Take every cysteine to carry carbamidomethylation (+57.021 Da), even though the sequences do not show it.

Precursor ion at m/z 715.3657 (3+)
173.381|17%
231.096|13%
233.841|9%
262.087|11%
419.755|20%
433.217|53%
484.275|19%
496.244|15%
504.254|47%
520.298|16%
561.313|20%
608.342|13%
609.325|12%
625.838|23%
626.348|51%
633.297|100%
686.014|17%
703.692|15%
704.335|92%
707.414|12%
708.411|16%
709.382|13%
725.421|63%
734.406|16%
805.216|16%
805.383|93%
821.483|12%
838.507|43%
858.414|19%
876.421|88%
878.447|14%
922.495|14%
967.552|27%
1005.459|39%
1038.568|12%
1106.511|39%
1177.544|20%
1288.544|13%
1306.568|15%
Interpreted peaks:
mz,ion
633.30,y(6)
805.38,y(8)
704.34,y(7)
876.42,y(9)
725.42,b(7)
433.22,y(4)
626.35,b(6)
504.25,y(5)
838.51,b(8)
1005.46,y(10)
1106.51,y(11)
967.55,b(9)
1177.54,y(12)
858.41,y(9)-H2O
496.24,b(5)-NH3
231.10,int. TE
608.34,b(6)-H2O
821.48,b(8)-NH3
707.41,b(7)-H2O
609.33,b(6)-NH3
Best hit: QGLDVIVIEATEATAQ[+0.9840]AGSNR
P(correct): 99%
Other contenders: nothing close
Modifications: deamidation on Q16
Formula: C89H150N26O35
Error: -0.2 ppm
Explained intensity: 74%
Bond coverage: 12 of 20
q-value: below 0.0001
Protein match: 3-hydroxybutyryl-CoA dehydrogenase (fadB21, A0A0D8FYK9)
Neutral mass: 2143.075 Da
Residues the ladder does not order: Q1-I6, G18-R21

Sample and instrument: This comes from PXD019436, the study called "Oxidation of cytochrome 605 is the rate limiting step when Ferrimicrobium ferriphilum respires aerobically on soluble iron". Sample organism: Ferrimicrobium acidiphilum DSM 19497. Recorded for this sample: strain: DSM 19497; material: cells. Protein cleavage by trypsin. Mass spectrometer Orbitrap Fusion, fragmentation HCD.